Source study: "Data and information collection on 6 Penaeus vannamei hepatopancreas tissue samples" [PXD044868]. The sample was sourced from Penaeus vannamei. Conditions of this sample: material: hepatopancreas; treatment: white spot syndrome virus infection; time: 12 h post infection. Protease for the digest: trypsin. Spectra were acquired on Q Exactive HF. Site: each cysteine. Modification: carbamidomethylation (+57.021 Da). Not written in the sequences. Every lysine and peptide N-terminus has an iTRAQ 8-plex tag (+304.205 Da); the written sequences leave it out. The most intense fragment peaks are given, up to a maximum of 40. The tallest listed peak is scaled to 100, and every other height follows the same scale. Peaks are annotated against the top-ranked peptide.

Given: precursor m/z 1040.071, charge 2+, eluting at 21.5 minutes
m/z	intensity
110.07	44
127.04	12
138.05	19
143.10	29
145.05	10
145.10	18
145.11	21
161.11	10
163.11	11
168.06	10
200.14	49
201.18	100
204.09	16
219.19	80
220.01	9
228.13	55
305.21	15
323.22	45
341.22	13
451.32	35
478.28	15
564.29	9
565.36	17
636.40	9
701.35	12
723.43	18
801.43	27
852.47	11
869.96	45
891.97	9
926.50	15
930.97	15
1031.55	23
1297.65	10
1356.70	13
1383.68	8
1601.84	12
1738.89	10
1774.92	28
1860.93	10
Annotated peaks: [(110.07, "immonium H"), (451.32, "y1"), (565.36, "y2"), (636.40, "y3"), (723.43, "y4"), (852.47, "y5"), (1031.55, "precursor-NH3++"), (1297.65, "y10"), (1356.70, "b10")]
First choice: NIIHGSDSVESANK
Probability correct: 90%
Other possibilities: n/a
Calculated monoisotopic mass: 2078.1218 Da; Explained intensity: 20%; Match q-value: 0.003; Order not shown by the fragments: N1-H4, G5-V9